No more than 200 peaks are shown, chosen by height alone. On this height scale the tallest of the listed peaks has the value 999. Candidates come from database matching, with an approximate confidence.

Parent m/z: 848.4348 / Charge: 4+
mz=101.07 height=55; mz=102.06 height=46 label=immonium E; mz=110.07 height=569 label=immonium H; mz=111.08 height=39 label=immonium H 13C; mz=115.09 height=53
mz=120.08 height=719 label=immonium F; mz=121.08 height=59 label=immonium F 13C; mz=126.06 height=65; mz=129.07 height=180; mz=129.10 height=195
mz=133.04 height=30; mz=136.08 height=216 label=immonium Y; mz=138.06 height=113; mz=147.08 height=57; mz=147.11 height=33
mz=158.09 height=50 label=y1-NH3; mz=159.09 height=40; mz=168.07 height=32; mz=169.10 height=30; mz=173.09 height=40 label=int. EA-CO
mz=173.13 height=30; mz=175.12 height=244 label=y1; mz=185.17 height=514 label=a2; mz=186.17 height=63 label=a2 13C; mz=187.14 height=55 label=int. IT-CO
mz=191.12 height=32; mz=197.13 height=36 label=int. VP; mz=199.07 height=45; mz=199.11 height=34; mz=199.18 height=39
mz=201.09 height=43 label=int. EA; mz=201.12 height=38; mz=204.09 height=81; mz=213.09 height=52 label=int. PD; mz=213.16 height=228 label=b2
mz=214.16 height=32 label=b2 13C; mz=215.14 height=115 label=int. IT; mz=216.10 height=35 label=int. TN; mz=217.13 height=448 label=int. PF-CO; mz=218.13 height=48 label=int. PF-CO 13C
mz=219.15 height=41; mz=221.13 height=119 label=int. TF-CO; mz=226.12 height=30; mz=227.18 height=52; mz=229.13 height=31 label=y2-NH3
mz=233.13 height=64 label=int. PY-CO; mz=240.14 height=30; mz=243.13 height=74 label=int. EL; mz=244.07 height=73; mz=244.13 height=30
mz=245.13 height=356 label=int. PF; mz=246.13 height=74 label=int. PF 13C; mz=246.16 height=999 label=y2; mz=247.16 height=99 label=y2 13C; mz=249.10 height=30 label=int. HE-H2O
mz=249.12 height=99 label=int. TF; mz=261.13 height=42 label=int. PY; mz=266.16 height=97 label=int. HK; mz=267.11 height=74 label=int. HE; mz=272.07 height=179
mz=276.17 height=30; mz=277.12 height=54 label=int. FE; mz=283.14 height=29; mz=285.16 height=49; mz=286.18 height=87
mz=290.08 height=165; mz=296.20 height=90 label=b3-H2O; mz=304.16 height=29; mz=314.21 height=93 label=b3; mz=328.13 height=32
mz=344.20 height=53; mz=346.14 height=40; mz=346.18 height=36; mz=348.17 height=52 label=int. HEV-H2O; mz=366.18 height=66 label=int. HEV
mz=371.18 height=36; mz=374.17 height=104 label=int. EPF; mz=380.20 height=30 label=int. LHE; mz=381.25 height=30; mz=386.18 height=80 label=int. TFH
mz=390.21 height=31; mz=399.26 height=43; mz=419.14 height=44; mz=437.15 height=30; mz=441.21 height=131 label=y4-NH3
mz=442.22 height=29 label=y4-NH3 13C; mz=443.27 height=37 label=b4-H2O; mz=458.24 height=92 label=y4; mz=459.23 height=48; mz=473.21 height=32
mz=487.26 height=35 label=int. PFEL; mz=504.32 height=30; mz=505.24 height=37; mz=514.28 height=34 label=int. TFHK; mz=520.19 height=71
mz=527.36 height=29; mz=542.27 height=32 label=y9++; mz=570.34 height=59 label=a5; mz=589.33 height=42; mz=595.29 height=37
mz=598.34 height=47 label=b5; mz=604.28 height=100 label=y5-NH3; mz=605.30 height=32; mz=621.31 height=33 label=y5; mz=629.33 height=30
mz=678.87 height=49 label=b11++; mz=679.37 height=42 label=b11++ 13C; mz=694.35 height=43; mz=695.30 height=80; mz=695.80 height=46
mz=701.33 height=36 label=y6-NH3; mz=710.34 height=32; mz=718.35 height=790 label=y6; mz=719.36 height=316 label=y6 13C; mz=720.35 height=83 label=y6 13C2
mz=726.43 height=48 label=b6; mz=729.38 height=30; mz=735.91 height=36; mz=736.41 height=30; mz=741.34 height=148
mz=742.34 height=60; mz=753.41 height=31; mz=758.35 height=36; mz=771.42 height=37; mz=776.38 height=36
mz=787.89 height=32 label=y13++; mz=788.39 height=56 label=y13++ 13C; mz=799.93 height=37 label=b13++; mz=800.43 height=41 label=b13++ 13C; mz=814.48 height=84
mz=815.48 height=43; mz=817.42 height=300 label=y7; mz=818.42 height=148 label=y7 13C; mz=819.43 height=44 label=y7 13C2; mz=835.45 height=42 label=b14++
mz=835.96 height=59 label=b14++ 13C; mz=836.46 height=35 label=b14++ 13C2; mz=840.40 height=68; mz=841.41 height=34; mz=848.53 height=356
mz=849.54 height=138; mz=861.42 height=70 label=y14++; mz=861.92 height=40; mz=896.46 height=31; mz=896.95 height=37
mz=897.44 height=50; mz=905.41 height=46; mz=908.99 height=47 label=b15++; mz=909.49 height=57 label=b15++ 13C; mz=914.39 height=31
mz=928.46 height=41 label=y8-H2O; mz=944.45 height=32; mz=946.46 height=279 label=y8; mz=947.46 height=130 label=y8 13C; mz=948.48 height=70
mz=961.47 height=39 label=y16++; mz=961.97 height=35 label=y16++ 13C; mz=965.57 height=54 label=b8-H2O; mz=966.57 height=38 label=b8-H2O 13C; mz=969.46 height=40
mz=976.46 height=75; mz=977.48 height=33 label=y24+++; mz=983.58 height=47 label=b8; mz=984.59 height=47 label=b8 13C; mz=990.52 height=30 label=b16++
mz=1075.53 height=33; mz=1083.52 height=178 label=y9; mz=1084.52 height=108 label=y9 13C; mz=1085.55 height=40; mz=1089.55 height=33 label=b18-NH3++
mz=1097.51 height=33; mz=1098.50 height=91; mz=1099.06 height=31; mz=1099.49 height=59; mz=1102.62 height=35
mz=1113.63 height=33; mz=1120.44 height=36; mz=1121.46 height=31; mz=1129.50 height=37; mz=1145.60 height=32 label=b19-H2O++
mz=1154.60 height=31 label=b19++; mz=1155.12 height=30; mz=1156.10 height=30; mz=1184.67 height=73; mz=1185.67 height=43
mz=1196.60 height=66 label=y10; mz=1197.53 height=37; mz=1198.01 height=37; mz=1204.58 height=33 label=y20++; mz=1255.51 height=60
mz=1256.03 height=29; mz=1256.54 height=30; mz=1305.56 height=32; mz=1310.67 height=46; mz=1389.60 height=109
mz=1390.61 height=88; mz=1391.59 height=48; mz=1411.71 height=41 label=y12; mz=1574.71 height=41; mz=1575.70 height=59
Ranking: {"VITFHKKEPFELEAFYTNLHEVPYPDAR": 0.99}
PTMs: none
Elemental formula: C160H232N38O44
Mass error: +0.5 ppm
Intensity explained: 65%
From protein: Heat shock 70 kDa protein 4L (HSPA4L, O95757)
Measured neutral mass: 3389.710 Da
Order not shown by the fragments: V1-I2, K7-E8, P9-E11, T17-N18, P25-D26

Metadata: This one is from Homo sapiens. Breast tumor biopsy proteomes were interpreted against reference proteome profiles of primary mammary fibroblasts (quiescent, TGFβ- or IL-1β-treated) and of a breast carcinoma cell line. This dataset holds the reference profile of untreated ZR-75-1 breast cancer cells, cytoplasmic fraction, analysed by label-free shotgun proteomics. Sample conditions: strain: ZR-75-1; material: cultured breast cancer cells; health: breast carcinoma cell line; method: label-free LC-MS/MS, Q Exactive. Protease used: trypsin. Fragmentation | HCD.